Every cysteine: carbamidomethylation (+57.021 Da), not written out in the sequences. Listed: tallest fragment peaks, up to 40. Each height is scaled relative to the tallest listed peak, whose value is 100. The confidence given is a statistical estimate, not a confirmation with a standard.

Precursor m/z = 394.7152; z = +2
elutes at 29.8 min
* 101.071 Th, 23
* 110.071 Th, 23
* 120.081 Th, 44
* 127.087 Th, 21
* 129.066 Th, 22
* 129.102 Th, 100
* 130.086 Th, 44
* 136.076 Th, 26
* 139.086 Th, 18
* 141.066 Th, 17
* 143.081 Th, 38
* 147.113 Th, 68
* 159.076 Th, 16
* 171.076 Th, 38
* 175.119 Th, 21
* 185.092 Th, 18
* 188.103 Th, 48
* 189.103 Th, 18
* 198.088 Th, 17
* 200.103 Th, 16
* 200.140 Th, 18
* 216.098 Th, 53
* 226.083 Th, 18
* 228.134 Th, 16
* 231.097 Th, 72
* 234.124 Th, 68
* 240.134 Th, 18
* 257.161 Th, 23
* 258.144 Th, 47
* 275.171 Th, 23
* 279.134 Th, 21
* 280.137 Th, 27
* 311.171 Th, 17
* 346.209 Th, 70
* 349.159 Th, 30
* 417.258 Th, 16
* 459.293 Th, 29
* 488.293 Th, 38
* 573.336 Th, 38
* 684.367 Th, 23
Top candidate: NTNIAQK [firm]
Molecular formula: C32H57N11O12
Calculated monoisotopic mass: 787.4188 Da
Precursor mass error: -3.8 ppm
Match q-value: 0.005
Measured neutral mass: 787.416 Da
Order not shown by the fragments: N1-T2
Peak labels:
ion	m/z
y1-H2O	129.102
y3	346.209
y1	147.113
b2	216.098
a2	188.103
y2-NH3	258.144
y1-NH3	130.086
y5	573.336
y4	459.293
y2	275.171
y2-H2O	257.161
imm Q	101.071
b2-H2O	198.088

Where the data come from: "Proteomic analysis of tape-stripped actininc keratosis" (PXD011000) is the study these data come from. Sample: Homo sapiens. The study evaluates tape stripping of the stratum corneum as a non-invasive way to profile the skin proteome in actinic keratosis. Tape strips from lesional and normal skin of five patients were analysed by label-free LC-MS/MS, each in two technical replicate injections. Sample conditions: material: skin stratum corneum (tape strip); clinical group: actinic keratosis lesion. Digestion was done with trypsin. Spectra were acquired by HCD fragmentation; the instrument was Q Exactive.